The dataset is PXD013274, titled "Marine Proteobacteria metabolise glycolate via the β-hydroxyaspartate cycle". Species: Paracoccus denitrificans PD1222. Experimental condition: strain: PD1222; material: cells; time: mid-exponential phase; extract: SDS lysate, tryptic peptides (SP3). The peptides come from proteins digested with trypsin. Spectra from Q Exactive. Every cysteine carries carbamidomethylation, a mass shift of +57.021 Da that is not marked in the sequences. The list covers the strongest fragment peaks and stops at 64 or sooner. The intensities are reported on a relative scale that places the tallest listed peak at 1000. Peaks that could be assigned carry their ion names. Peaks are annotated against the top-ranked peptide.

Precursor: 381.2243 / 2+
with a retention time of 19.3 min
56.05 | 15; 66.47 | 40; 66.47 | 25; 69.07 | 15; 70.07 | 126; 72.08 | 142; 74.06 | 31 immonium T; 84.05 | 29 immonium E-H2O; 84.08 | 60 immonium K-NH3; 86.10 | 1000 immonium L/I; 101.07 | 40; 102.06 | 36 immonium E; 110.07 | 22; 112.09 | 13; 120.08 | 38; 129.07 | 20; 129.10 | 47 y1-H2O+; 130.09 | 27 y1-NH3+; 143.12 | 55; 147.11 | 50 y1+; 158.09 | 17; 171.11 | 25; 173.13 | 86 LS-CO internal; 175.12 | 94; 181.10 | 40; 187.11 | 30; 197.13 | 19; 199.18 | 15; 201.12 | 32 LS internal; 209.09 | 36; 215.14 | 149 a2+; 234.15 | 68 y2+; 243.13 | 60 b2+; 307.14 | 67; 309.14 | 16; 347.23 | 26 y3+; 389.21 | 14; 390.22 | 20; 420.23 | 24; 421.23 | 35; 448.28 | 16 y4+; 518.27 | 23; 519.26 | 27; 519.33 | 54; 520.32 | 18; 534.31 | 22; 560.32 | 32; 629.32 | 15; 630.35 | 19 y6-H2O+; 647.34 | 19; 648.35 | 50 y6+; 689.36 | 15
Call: LEATLSK
Est. probability: 0.99
Modifications: none
Calculated monoisotopic mass: 760.4331 Da
Error: +1.3 ppm
Bond coverage: 6 of 6
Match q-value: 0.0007
Stretches of unproven order: none